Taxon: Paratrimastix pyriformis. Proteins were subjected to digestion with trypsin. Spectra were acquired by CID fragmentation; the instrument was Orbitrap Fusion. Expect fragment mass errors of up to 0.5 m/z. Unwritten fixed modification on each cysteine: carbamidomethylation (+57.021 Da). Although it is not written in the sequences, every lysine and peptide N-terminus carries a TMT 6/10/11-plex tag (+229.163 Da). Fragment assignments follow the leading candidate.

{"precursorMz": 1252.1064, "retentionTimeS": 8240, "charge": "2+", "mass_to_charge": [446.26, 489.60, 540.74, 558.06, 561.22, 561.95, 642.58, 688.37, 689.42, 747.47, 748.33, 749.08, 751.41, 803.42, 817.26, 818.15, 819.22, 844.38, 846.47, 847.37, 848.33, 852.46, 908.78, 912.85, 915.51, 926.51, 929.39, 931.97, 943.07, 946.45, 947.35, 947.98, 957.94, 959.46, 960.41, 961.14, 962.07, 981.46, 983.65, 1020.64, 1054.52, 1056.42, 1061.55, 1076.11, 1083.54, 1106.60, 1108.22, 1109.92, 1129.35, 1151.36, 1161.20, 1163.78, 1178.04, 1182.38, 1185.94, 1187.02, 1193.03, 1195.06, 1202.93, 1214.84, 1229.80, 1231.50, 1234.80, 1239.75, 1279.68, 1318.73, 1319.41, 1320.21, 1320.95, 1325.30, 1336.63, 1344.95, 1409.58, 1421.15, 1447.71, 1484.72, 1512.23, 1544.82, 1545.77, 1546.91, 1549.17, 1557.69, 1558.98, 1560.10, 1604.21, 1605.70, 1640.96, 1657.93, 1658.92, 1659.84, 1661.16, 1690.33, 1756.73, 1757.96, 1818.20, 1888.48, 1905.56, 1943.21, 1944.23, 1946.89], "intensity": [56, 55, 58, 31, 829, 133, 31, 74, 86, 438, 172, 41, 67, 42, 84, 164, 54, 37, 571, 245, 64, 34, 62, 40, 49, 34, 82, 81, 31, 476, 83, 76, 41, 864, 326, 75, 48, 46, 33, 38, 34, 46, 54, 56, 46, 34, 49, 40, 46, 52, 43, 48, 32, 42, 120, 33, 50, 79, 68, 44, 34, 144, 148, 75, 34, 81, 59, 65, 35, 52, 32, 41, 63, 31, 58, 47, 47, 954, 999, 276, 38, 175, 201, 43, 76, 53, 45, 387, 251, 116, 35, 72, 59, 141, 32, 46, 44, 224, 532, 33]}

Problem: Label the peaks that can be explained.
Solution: 688.37 [y6]; 817.26 [y7]; 946.45 [y8]; 1061.55 [y9]; 1231.50 [y11]; 1318.73 [y12]; 1447.71 [y13]; 1544.82 [y14]; 1657.93 [y15]; 1943.21 [y17]; 446.26 [b2]; 561.22 [b3]; 747.47 [b4]; 846.47 [b5]; 959.46 [b6]; 1185.94 [b8]; 1557.69 [b12]; 929.39 [y8-NH3]; 748.33 [b4 M+1]; 847.37 [b5 M+1]; 947.35 [y8 M+1]; 960.41 [b6 M+1]; 1187.02 [b8 M+1]; 1545.77 [y14 M+1]; 1658.92 [y15 M+1]

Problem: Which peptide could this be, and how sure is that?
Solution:
- ESDWVLPESAVDEEAAELER, probability 0.99

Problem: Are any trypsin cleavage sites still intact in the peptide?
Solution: Zero missed sites.

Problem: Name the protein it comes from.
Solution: Serine/threonine-protein kinase sepA (PAPYR_5555, A0ABQ8UH66), residues 550 to 569.

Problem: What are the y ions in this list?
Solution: y6, y7, y8, y9, y11, y12, y13, y14, y15 and y17.